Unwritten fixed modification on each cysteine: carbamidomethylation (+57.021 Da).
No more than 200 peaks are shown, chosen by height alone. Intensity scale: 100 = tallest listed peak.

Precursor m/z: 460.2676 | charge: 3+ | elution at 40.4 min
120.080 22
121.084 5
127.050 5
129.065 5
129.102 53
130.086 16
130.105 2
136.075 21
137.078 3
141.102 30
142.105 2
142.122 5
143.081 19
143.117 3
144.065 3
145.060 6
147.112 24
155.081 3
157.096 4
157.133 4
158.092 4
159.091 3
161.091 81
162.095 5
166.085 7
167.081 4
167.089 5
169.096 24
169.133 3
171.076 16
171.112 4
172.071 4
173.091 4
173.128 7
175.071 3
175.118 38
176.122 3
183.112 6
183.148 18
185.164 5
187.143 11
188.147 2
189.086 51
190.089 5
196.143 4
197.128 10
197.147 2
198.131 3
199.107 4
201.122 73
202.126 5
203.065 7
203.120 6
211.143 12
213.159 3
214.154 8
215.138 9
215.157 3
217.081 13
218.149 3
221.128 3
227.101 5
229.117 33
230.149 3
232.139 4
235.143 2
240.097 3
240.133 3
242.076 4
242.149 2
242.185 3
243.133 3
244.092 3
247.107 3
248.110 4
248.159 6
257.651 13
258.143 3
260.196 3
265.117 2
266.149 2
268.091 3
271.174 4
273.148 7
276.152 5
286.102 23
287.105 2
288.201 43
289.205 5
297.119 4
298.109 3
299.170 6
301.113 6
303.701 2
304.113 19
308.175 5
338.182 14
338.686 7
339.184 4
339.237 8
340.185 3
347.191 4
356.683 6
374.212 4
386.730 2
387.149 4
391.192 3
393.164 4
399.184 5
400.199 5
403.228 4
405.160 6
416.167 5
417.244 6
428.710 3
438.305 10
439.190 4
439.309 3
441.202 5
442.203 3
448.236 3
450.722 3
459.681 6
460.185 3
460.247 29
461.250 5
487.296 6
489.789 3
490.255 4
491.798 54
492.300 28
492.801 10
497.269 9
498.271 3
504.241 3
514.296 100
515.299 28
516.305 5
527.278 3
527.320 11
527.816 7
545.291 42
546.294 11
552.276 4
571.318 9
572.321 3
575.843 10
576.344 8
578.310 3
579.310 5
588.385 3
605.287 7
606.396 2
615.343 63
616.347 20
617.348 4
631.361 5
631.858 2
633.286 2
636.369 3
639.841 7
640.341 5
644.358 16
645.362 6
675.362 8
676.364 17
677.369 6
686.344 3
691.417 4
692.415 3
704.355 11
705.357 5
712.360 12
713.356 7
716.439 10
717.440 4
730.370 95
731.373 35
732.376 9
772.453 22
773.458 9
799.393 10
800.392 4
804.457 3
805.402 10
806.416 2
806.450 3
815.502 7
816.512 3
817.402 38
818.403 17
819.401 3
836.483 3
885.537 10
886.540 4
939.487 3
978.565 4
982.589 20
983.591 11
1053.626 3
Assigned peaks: 147.112 y1 +K, 276.152 y2 +E, 347.191 y3 +A, 448.236 y4 +T, 545.291 y5 +P, 273.148 y5^2, 644.358 y6 +V, 772.453 y7 +K, 386.730 y7^2, 885.537 y8 +L, 982.589 y9 +P, 491.798 y9^2, 1053.626 y10 +A, 527.320 y10^2, 575.843 y11^2 +P, 229.117 b2 +VE, 129.102 y1-H2O, 130.086 y1-NH3, 258.143 y2-H2O, 527.278 y5-H2O, 631.361 y12-H2O^2, 201.122 a2, 266.149 internal PAP, 339.237 internal PLK, 399.184 internal PTAE, 438.305 internal PLKV, 606.396 internal PAPLKV, 130.105 y1-H2O iso1, 202.126 a2 iso1, 439.309 internal PLKV iso1, 492.300 y9^2 iso1, 492.801 y9^2 iso2, 527.816 y10^2 iso1, 546.294 y5 iso1, 576.344 y11^2 iso1, 631.858 y12-H2O^2 iso1, 645.362 y6 iso1, 773.458 y7 iso1, 886.540 y8 iso1, 983.591 y9 iso1
Candidate: VEPAPLKVPTAEK
Assignment confidence: secure
Mods: none
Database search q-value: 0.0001
Protein: Titin (Ttn, A2ASS6)
Location: 12709-12721
Organism: Mus musculus
Order taken from the database: V1-E2

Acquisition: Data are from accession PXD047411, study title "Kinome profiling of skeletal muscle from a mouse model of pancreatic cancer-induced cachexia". Sampled organism(s): Mus musculus. Experimental condition: strain: C57BL/6J; material: quadriceps muscle; extract: multiplexed kinase inhibitor bead enrichment. enzyme=trypsin. Precursors were fragmented using HCD; instrument: Q Exactive HF.